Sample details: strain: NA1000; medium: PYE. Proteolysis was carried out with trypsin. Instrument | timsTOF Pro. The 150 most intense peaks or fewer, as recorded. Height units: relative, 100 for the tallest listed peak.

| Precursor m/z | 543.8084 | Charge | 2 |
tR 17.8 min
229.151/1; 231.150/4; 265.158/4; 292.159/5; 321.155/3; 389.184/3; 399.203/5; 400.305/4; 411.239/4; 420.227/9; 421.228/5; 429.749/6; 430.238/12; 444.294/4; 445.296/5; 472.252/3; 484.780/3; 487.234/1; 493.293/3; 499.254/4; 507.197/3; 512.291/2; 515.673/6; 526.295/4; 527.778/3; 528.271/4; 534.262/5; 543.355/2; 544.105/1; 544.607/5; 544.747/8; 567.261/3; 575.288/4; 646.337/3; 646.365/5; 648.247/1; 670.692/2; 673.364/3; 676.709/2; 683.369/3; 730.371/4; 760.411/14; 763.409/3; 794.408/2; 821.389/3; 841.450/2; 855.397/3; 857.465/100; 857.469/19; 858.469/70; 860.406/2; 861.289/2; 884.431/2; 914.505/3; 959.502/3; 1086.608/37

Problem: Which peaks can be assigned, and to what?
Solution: y4 at 444.294, y6 at 646.365, y7 at 760.411, y8 at 857.465, y9^2 at 493.293, b5 at 512.291, y9-NH3^2 at 484.780, precursor at 1086.608, y8 13C at 858.469

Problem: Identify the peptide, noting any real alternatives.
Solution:
- TKPNAMIGVR: 99%

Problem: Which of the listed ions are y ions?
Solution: y4, y6, y7, y8 and y9.